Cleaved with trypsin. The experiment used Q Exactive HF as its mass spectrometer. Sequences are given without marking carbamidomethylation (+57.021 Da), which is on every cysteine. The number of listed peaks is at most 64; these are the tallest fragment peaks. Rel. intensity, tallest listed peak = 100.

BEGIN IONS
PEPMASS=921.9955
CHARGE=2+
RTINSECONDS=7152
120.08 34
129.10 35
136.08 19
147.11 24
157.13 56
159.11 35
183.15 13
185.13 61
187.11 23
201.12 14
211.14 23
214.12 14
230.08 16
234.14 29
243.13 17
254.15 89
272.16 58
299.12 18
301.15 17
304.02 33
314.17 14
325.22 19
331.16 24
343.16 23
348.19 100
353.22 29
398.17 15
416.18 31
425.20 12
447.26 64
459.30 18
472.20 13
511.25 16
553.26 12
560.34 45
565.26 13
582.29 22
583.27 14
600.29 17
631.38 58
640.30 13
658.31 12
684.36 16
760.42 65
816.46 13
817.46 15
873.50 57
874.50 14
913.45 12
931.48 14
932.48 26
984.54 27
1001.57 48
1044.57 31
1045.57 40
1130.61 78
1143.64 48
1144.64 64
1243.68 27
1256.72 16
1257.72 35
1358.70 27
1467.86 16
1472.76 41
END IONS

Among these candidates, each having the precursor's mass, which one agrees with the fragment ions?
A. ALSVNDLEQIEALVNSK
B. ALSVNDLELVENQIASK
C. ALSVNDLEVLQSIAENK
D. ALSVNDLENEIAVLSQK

A, which is ALSVNDLEQIEALVNSK.

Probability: 99%
Fragment ions: y3 = 348.19 | b3-H2O = 254.15 | y10 = 1130.61 | y7 = 760.42 | y4 = 447.26 | b2 = 185.13 | b3 = 272.16 | y6 = 631.38 | y8 = 873.50 | a2 = 157.13 | y9 = 1001.57 | y5 = 560.34 | y13 = 1472.76 | int(SV-CO) = 159.11 | y1-H2O = 129.10 | int(SVND) = 416.18 | b4-H2O = 353.22 | y2 = 234.14 | y12 = 1358.70 | y11 = 1243.68 | y9-NH3 = 984.54 | y3-NH3 = 331.16 | y1 = 147.11 | int(SV) = 187.11 | int(NDL) = 343.16 | b6-H2O = 582.29 | int(SVN) = 301.15 | int(LE) = 243.13 | int(ND) = 230.08 | int(LS) = 201.12 | b6-NH3 = 583.27 | int(IEA) = 314.17 | int(VN) = 214.12 | int(NDLE) = 472.20